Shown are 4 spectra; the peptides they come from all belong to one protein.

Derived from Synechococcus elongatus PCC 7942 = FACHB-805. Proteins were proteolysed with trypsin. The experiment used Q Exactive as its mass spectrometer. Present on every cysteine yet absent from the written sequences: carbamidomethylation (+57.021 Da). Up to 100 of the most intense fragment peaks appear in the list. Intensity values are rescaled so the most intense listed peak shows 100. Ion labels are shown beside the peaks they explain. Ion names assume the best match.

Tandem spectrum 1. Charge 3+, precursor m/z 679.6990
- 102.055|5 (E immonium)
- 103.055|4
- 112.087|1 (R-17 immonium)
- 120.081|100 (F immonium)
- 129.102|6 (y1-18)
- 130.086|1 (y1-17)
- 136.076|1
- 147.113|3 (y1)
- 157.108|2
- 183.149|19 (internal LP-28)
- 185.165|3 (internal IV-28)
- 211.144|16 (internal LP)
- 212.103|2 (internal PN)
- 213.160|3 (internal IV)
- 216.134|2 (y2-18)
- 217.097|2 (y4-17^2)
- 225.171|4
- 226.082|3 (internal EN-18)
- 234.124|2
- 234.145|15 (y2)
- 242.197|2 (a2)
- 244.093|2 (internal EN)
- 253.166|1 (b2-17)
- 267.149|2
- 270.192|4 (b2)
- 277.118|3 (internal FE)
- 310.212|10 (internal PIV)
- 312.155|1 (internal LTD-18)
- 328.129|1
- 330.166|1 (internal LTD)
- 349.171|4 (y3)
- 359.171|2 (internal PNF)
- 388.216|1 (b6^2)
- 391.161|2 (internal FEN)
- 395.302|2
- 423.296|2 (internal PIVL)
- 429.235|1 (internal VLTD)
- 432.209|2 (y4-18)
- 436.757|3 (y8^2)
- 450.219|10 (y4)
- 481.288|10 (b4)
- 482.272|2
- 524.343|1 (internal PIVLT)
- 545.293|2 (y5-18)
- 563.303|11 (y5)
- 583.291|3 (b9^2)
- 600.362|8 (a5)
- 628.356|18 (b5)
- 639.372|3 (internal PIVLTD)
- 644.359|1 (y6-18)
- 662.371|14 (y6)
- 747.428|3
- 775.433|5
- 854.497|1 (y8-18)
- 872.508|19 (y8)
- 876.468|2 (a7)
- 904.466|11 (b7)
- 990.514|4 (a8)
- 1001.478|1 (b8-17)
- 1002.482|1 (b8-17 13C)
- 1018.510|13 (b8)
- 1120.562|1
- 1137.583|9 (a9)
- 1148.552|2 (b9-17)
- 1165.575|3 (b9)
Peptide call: RLPNFFENFPIVLTDSK - 0.99

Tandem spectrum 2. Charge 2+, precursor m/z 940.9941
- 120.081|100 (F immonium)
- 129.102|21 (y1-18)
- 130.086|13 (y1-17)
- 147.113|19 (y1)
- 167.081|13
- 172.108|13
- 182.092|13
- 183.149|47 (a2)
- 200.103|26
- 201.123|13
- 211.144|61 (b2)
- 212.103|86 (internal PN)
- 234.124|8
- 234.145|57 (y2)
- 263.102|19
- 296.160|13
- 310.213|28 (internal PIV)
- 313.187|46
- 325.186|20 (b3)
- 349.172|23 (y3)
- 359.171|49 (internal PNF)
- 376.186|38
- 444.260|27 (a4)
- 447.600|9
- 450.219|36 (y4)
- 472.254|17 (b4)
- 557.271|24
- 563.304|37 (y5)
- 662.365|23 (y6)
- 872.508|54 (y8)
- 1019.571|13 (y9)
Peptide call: LPNFFENFPIVLTDSK - 0.99

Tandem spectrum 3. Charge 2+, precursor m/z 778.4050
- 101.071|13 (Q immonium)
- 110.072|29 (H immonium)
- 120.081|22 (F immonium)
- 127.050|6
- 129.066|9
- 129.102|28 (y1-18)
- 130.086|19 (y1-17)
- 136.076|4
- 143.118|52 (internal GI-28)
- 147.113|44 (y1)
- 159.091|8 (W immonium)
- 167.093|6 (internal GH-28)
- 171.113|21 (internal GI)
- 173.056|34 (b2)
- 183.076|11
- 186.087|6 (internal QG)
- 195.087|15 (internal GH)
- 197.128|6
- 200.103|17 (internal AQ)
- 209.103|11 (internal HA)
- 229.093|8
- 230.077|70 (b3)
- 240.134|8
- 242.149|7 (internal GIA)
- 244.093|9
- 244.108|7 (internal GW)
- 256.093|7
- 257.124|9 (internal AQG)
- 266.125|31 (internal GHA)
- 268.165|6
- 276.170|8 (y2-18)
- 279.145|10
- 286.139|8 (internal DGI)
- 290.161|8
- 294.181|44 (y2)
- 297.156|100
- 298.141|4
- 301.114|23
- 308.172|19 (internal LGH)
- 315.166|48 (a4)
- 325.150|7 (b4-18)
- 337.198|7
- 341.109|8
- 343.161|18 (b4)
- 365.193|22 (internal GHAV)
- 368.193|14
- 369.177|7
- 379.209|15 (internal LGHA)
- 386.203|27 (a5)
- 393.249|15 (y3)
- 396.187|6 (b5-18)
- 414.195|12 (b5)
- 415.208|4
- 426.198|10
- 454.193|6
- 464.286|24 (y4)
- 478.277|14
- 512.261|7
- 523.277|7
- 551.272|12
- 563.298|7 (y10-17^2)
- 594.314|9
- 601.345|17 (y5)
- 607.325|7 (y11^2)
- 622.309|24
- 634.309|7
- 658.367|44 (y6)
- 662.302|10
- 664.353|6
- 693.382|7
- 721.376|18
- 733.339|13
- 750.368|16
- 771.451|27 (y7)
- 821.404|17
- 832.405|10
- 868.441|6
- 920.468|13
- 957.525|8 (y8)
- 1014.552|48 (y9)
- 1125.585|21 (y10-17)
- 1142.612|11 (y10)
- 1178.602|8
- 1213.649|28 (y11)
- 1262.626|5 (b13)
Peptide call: GDGIAQGWLGHAVFK - 0.99

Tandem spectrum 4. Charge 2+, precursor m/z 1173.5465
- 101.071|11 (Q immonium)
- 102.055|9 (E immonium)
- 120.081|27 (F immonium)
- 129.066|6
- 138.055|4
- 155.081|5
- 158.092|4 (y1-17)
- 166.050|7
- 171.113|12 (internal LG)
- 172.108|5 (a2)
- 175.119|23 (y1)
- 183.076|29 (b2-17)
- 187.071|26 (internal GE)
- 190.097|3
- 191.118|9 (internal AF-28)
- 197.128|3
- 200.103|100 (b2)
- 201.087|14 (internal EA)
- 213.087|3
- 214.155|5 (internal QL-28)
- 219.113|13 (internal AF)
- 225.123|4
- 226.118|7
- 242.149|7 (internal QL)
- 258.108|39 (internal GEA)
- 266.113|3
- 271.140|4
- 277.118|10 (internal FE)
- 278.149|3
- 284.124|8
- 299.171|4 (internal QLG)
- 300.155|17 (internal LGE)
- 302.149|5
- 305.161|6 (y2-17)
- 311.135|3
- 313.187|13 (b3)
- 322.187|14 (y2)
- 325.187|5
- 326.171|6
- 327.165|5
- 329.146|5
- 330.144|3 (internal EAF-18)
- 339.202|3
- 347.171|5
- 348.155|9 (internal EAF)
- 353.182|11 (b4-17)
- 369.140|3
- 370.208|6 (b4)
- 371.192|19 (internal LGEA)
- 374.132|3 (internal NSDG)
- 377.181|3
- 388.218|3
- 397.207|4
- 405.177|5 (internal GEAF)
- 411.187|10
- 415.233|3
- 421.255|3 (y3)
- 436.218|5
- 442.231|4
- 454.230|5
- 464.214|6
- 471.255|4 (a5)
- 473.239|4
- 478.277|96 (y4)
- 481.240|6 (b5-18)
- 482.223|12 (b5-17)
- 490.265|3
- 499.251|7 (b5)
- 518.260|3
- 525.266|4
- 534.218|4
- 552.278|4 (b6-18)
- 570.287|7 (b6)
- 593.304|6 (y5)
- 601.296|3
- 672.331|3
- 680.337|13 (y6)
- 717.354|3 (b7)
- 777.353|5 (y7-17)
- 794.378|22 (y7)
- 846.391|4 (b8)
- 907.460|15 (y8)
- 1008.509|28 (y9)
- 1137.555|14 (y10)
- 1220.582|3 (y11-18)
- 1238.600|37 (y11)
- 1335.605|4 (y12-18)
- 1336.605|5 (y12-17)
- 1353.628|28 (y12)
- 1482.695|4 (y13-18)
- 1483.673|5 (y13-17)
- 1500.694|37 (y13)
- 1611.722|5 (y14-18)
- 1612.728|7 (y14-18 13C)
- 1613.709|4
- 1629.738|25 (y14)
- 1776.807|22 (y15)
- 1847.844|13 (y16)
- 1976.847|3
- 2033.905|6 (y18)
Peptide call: AQLGEAFEFDTETLNSDGVFR - 0.99

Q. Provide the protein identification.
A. Photosystem II CP47 reaction center protein (psbB, P31094).

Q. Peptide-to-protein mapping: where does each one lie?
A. GDGIAQGWLGHAVFK (333-347), RLPNFFENFPIVLTDSK (358-374), LPNFFENFPIVLTDSK (359-374), AQLGEAFEFDTETLNSDGVFR (424-444).

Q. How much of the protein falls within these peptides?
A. The sequence coverage is 53 of 508 residues, equal to 10%.